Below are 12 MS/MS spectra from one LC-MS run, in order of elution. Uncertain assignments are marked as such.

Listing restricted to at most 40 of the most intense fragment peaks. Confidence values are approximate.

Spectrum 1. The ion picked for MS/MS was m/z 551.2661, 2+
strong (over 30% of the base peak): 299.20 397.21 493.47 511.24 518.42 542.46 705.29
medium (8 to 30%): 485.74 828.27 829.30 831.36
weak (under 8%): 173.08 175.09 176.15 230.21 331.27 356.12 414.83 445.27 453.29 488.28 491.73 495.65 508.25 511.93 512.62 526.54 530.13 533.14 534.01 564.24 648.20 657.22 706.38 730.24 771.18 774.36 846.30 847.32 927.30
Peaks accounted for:
175.09 y1 +R
331.27 y3 +GV
445.27 y4 +N
705.29 y6 +PY
397.21 b1 +[TMT6plex]-S[Phospho]
657.22 b3 +PY
771.18 b4 +N
828.27 b5 +G
927.30 b6 +V
730.24 b5-H3PO4
542.46 parent-H2O^2
706.38 y6 M+1
Hits: {"[TMT6plex]-S[Phospho]PYNGVR": "99%"}
Theoretical neutral mass: 1100.5219 Da
Precursor mass error: -3.8 ppm
Observed mass: 1100.518 Da

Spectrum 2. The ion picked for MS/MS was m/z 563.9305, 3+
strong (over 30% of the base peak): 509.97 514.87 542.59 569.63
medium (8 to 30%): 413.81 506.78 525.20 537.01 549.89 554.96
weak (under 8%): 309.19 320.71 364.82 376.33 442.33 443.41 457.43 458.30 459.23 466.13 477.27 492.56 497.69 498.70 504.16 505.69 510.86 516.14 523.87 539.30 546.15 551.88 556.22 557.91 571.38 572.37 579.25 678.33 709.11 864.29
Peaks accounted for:
678.33 y6
864.29 y8 +GE
413.81 b5^2
442.33 b6^2 +G
506.78 b7^2 +E
556.22 b8^2 +V
364.82 b5-H3PO4^2
Hits: {"[TMT6plex]-SRS[Phospho]GEGEVSGLM[Oxidation]R": "60%", "[TMT6plex]-S[Phospho]RSGEGEVSGLM[Oxidation]R": "35%"}
Observed mass: 1688.770 Da

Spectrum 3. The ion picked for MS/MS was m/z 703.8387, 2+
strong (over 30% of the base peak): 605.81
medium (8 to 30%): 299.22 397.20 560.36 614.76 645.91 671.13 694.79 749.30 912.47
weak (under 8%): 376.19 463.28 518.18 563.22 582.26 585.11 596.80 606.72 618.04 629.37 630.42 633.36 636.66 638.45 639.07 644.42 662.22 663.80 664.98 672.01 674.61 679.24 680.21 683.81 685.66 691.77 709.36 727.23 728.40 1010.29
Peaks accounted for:
376.19 y1 +K[TMT6plex]
463.28 y2 +S
560.36 y3 +P
727.23 y4 +S[Phospho]
1010.29 y7 +PSV
397.20 b1 +[TMT6plex]-S[Phospho]
629.37 y4-H3PO4
709.36 y4-H2O
728.40 y5-H3PO4
912.47 y7-H3PO4
582.26 b4-H3PO4
662.22 b4-H2O
749.30 b5-H3PO4
694.79 parent-H2O^2
Hits: {"[TMT6plex]-S[Phospho]PSVS[Phospho]PSK[TMT6plex]": "99%"}
Theoretical neutral mass: 1405.6661 Da
Precursor mass error: -2.3 ppm
Observed mass: 1405.663 Da

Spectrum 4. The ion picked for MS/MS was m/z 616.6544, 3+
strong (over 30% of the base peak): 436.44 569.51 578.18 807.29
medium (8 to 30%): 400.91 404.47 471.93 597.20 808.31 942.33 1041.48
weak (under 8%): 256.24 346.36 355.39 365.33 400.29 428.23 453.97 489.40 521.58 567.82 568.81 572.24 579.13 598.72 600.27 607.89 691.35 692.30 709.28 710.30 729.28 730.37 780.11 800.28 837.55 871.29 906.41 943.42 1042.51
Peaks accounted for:
428.23 y3 +PRR
807.29 y6 +PTT[Phospho]
906.41 y7 +V
489.40 y8^2 +A
600.27 b3 +[TMT6plex]-ELQ
729.28 b4 +E
800.28 b5 +A
400.91 b5^2
871.29 b6 +A
436.44 b6^2
942.33 b7 +A
471.93 b7^2
1041.48 b8 +V
569.51 b9^2 +P
837.55 b13^2
256.24 y4-H3PO4^2
709.28 y6-H3PO4
572.24 a3
404.47 y6^2 or y7-H3PO4^2
730.37 b4 M+1
808.31 y6 M+1
943.42 b7 M+1
1042.51 b8 M+1
Hits: {"[TMT6plex]-ELQEAAAVPTT[Phospho]PRR": "90%", "[TMT6plex]-ELQEAAAVPT[Phospho]TPRR": "5%"}
Theoretical neutral mass: 1846.9505 Da
Precursor mass error: -4.9 ppm
Observed mass: 1846.941 Da

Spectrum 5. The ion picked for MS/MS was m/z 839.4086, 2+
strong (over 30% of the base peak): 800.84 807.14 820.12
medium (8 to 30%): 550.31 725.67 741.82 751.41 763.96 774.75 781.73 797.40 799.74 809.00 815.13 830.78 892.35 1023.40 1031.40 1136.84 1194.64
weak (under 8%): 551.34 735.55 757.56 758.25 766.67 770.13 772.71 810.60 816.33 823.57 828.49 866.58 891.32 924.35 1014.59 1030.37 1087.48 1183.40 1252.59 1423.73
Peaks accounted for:
550.31 y3 +SSK[TMT6plex]
891.32 y6 +PED
866.58 b6-H2O
1030.37 b8-H3PO4
551.34 y3 M+1
Hits: {"[TMT6plex]-VSGS[Phospho]FPEDSSK[TMT6plex]": "30%", "[TMT6plex]-VS[Phospho]GSFPEDSSK[TMT6plex]": "30%"}
Observed mass: 1676.803 Da

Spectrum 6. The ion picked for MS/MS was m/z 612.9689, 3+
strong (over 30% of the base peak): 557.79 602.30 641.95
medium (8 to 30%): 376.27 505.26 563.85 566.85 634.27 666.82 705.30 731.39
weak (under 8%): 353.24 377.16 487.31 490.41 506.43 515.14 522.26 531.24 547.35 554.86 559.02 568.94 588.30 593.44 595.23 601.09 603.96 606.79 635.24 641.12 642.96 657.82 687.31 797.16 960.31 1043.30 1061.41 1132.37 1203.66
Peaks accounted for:
376.27 y1 +K[TMT6plex]
505.26 y2 +E
634.27 y3 +E
705.30 y4 +A
353.24 y4^2
588.30 b4
960.31 b6 +EY[Phospho]
1061.41 b7 +T
531.24 b7^2
1132.37 b8 +A
566.85 b8^2
602.30 b9^2 +A
731.39 b11^2 +EE
687.31 y4-H2O
522.26 b7-H2O^2
557.79 b8-H2O^2
657.82 b10-H2O^2
666.82 b10^2 or y9-H2O^2
377.16 y1 M+1
506.43 y2 M+1
635.24 y3 M+1
Hits: {"[TMT6plex]-GSITEY[Phospho]TAAEEK[TMT6plex]": "90%", "[TMT6plex]-GSIT[Phospho]EYTAAEEK[TMT6plex]": "5%"}
Theoretical neutral mass: 1835.8960 Da
Precursor mass error: -6.0 ppm
Observed mass: 1835.885 Da

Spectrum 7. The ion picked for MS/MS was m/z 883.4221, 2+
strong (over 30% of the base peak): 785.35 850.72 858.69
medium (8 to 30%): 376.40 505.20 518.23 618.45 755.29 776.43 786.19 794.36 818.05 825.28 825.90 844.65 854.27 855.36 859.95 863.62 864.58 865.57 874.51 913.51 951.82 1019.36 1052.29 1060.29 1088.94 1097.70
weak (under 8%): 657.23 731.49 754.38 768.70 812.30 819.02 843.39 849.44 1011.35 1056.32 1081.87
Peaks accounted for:
376.40 y1 +K[TMT6plex]
505.20 y2 +E
618.45 y3 +L
731.49 y4 +I
844.65 y5 +L
755.29 b4
913.51 y6-H3PO4
657.23 b4-H3PO4
874.51 parent-H2O^2
Hits: {"[TMT6plex]-S[Phospho]NEDS[Phospho]LILEK[TMT6plex]": "90%"}
Theoretical neutral mass: 1764.8354 Da
Precursor mass error: -3.2 ppm
Observed mass: 1764.830 Da

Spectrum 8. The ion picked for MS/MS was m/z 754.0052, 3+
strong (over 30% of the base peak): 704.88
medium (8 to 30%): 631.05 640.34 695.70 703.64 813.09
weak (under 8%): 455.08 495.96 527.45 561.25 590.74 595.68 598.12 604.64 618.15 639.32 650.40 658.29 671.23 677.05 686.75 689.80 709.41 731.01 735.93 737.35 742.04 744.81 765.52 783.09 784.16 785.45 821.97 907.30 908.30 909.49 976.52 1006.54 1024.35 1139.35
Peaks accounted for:
618.15 y5
527.45 b3 +[TMT6plex]-EPA
737.35 b5 +PL
650.40 b10^2
765.52 b12^2 +ET
821.97 b13^2 +L
1006.54 b16^2 +SDS[Phospho]
813.09 b13-H2O^2
Hits: {"[TMT6plex]-EPAPLLSAQYETLSDS[Phospho]DD": "30%", "[TMT6plex]-EPAPLLSAQYETLS[Phospho]DSDD": "25%"}
Observed mass: 2258.994 Da

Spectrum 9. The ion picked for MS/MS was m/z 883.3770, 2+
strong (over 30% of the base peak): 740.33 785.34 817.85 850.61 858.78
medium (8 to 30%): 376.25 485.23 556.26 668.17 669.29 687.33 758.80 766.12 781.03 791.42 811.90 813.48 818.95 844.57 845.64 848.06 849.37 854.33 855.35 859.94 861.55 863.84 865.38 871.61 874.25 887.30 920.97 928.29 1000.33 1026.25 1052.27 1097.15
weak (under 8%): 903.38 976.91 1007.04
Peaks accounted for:
766.12 y5
1026.25 y7 +FL
791.42 y14^2
485.23 b6
556.26 b7 +A
669.29 b8 +L
740.33 b9 +A
887.30 b10 +F
1000.33 b11 +L
668.17 y5-H3PO4
928.29 y7-H3PO4
817.85 y15-H2O^2
874.25 parent-H2O^2
Hits: {"[Acetyl]-AAGTAAALAFLS[Phospho]QES[Phospho]R": "90%"}
Theoretical neutral mass: 1764.7485 Da
Precursor mass error: -5.1 ppm
Observed mass: 1764.739 Da

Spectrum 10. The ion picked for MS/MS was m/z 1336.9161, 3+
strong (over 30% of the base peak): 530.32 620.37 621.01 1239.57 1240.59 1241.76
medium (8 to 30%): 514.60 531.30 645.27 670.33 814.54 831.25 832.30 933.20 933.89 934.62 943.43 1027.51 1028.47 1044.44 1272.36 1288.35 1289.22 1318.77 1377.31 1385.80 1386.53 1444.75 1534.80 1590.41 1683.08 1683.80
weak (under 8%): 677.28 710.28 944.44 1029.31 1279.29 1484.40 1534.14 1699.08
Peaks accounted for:
530.32 y3 +PGK[TMT6plex]
645.27 y4 +D
831.25 y6 +DA
1027.51 y8 +PV
1239.57 y10 +PD
620.37 y10^2
670.33 y11^2 +V
933.89 y15^2
814.54 b6
943.43 b7 +E
1044.44 b8 +T
1385.80 b23^2
1683.08 b29^2
1484.40 y26-H3PO4^2
531.30 y3 M+1
832.30 y6 M+1
944.44 b7 M+1
1028.47 y8 M+1
Hits: {"[TMT6plex]-TDPASLETGQDS[Phospho]EDDSGEPEDWVPDPVDADPGK[TMT6plex]": "40%", "[TMT6plex]-TDPASLETGQDSEDDS[Phospho]GEPEDWVPDPVDADPGK[TMT6plex]": "40%", "[TMT6plex]-TDPASLET[Phospho]GQDSEDDSGEPEDWVPDPVDADPGK[TMT6plex]": "5%"}
Observed mass: 4007.726 Da

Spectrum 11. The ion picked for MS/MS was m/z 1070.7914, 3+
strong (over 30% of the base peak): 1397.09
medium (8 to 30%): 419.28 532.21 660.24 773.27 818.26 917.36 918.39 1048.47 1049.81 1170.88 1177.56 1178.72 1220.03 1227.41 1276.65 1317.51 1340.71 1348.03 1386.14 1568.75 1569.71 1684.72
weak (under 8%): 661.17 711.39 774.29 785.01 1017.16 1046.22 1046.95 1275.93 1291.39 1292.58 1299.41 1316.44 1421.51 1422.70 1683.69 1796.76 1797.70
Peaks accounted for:
419.28 y3 +DER
532.21 y4 +I
660.24 y5 +Q
773.27 y6 +L
1299.41 y10
818.26 b5
917.36 b6 +V
1177.56 b8 +ME
1421.51 b10 +DE
711.39 b10^2
1568.75 b11 +F
785.01 b11^2
1683.69 b12 +D
1796.76 b13 +L
1275.93 b19^2
1170.88 b18-H3PO4^2
1227.41 b19-H3PO4^2
1291.39 b20-H3PO4^2
1348.03 b21-H3PO4^2
1048.47 b7 or b16-H3PO4^2
661.17 y5 M+1
774.29 y6 M+1
918.39 b6 M+1
1178.72 b8 M+1
1569.71 b11 M+1
1797.70 b13 M+1
Hits: {"[TMT6plex]-LM[Oxidation]AEQVMEDEFDLDS[Phospho]DDELQIDER": "98%"}
Theoretical neutral mass: 3209.3508 Da
Precursor mass error: +0.5 ppm
Observed mass: 3209.352 Da

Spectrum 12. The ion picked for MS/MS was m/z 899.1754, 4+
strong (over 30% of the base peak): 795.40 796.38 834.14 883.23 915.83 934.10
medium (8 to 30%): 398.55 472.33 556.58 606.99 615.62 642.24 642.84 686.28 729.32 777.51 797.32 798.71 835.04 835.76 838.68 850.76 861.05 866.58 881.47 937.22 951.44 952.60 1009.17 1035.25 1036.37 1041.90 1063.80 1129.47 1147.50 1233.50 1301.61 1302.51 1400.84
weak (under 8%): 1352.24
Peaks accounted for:
472.33 y4
795.40 y7 +PLI
951.44 y9 +GV
915.83 y17^2
1063.80 y20^2 +PQA
1233.50 y23^2 +TAS[Phospho]
729.32 b5
1129.47 b9
866.58 y17-H3PO4^2 or y16^2
1147.50 b20-H2O^2 or y21^2
1301.61 b11 or b24-H3PO4^2
796.38 y7 M+1
952.60 y9 M+1
Hits: {"[TMT6plex]-AEGIEGETLTAS[Phospho]PQAPGS[Phospho]PEDSEGVPLISLPR": "60%", "[TMT6plex]-AEGIEGETLTAS[Phospho]PQAPGSPEDS[Phospho]EGVPLISLPR": "20%"}
Observed mass: 3592.672 Da

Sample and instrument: The sample originates from Homo sapiens. Nuclear/cytosolic fractionation; LysC/trypsin digestion, TMT labelling and pooling, Fe-NTA phosphopeptide enrichment, high-pH reversed-phase fractionation (6 fractions); nanoLC on Accucore150 C18, Orbitrap Fusion Lumos, SPS-MS3 TMT. The sample: strain: HEK293T; material: cells; extract: phosphopeptide enrichment (Fe-NTA); fraction: 3. Protease for the digest: trypsin. Instrument = Orbitrap Fusion Lumos; fragmentation = CID. Low-resolution MS/MS; allow 0.5 m/z on fragment masses.